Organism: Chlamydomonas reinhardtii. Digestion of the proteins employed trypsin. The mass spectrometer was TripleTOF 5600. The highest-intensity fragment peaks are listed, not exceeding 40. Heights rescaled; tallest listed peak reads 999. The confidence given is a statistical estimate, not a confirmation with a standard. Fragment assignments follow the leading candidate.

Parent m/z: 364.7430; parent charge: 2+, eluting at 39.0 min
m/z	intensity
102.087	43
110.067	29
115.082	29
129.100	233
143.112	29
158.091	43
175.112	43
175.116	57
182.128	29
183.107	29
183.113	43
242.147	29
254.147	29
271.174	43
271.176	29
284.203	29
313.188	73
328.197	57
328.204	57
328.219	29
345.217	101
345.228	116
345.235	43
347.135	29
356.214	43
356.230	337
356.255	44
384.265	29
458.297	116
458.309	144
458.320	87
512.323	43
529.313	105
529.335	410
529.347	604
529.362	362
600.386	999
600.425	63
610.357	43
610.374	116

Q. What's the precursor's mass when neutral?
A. 727.471 Da, which is the difference m/z − 1.00728 multiplied by 2.

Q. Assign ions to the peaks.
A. 175.116 = y1 +R, 345.228 = y3 +GL, 458.309 = y4 +L, 529.347 = y5 +A, 600.386 = y6 +A, 271.176 = b3 +KAA, 384.265 = b4 +L, 158.091 = y1-NH3, 328.197 = y3-NH3, 512.323 = y5-NH3, 182.128 = b2-H2O, 183.113 = b2-NH3, 254.147 = b3-NH3, 356.230 = precursor-NH3^2+, 313.188 = int AALG

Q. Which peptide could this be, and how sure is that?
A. KAALGLR
Confidence in the match: near certain, 99%

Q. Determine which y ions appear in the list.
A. y1, y3, y4, y5 and y6.

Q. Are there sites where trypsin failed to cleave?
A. 1, C-terminal to K1.

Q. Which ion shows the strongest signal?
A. You are looking at y6 at m/z 600.386, which corresponds to the last 6 residues (AALGLR), charge 1+.